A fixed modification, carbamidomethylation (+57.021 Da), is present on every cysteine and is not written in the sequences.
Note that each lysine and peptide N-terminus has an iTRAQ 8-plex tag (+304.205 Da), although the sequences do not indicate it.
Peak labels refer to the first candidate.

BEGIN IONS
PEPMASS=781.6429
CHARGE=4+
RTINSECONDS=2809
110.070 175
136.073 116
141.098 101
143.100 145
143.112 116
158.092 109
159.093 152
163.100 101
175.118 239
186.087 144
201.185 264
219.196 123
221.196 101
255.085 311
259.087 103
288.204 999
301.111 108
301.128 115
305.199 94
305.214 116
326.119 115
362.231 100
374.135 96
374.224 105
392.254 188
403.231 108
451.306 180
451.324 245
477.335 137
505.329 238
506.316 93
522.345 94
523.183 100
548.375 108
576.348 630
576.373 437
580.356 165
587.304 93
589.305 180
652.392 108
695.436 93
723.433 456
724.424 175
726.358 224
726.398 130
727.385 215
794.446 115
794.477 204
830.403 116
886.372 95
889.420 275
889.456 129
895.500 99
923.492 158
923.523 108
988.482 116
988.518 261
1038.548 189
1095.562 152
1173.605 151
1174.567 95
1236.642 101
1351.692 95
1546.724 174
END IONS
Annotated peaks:
- y1, 175.118
- y2, 288.204
- y3, 403.231
- y4, 589.305
- y5, 726.358
- y6, 889.420
- y7, 988.518
- y9, 1173.605
- y9++, 587.304
- y14, 1546.724
- y15++, 830.403
- b1, 392.254
- b2, 505.329
- b3, 576.373
- b4, 723.433
- b5, 794.477
- b6, 923.523
- b7, 1038.548
- b8, 1095.562
- b10, 1351.692
- y1-NH3, 158.092
- a2, 477.335
- a3, 548.375
- int(GQ), 186.087
- immonium H, 110.070
- immonium Y, 136.073
- immonium W, 159.093
- cleaved tag, 305.214
Assignment: SLAFAEDGQQLLSGGGDGQVYHWDLR (near certain)
Formula: C131[13C]7H207N38[15N]O44 | Cleavages seen: 19 of 25 | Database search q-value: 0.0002 | Neutral mass: 3122.542 Da

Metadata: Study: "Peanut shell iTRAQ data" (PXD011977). The biological material was derived from Arachis hypogaea. Sample conditions: run type: fraction series; material: shell; extract: high-pH reversed-phase peptide fraction; itraq channels: mixed treatment conditions. The digesting enzyme was trypsin. Mass spectrometer: TripleTOF 5600.